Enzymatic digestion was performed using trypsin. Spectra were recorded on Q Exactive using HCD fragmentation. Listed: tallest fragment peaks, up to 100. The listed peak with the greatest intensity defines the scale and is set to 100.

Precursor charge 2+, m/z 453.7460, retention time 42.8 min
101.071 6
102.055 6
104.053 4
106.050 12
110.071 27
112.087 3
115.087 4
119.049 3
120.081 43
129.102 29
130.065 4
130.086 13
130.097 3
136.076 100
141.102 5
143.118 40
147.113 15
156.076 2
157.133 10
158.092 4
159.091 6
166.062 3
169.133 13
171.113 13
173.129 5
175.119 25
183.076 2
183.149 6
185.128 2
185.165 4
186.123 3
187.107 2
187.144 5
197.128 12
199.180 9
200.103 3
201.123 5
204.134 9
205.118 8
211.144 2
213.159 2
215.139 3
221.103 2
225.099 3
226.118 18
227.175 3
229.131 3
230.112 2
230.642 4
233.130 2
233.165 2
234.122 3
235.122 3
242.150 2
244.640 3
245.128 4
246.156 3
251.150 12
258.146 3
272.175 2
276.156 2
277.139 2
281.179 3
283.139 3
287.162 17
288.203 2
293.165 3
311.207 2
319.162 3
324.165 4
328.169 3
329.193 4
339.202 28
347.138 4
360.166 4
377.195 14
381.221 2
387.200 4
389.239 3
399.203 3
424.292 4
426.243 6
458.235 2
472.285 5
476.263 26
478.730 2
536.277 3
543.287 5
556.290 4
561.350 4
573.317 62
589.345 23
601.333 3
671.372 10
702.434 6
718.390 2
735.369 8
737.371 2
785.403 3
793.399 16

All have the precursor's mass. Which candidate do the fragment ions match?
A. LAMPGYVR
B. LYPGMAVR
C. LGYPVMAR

C (LGYPVMAR).

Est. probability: 99%
Matched peaks: 136.076 [imm. Y], 573.317 [y5], 143.118 [a2], 476.263 [y4], 175.119 [y1], 287.162 [y5++], 793.399 [y7], 377.195 [y3], 171.113 [b2], 158.092 [y1-NH3], 556.290 [y5-NH3], 104.053 [imm. M], 360.166 [y3-NH3], 229.131 [y2-NH3], 112.087 [imm. R-NH3], 246.156 [y2], 399.203 [int(PVMA)], 328.169 [int(PVM)]